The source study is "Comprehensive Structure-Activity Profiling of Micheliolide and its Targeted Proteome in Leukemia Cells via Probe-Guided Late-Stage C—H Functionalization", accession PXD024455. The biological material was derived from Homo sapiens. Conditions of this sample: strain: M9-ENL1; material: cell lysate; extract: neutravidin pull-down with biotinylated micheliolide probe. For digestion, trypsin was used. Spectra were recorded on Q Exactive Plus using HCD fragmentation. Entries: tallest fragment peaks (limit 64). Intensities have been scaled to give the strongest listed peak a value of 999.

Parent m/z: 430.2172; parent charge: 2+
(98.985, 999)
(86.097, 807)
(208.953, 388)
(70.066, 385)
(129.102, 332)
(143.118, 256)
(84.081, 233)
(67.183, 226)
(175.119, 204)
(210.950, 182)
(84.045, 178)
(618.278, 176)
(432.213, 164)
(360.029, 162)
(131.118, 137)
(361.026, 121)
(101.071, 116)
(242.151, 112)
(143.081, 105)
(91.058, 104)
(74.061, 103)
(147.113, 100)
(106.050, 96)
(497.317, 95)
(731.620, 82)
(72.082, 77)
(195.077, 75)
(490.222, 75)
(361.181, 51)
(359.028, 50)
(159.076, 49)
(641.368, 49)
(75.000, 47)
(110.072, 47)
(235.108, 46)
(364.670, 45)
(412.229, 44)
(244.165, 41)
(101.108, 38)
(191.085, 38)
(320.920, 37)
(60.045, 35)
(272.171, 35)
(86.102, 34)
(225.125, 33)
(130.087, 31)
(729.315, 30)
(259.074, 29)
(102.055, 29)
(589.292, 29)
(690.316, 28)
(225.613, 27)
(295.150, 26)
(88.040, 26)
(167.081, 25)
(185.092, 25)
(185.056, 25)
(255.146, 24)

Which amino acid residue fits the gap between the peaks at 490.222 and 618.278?
Difference 128.056, in line with glutamine (Q) (residue mass 128.059).

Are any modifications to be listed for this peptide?
None.

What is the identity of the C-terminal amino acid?
Arginine (R)

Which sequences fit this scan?
  LQQEGER, highly likely

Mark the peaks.
175.119 [y(1)], 361.181 [y(3)], 490.222 [y(4)], 618.278 [y(5)], 242.151 [b(2)], 729.315 [y(6)-NH3], 364.670 [y(6)-H2O^2+], 225.125 [b(2)-NH3], 84.045 [imm(E-H2O)], 86.097 [imm(L/I)], 101.071 [imm(Q)], 102.055 [imm(E)]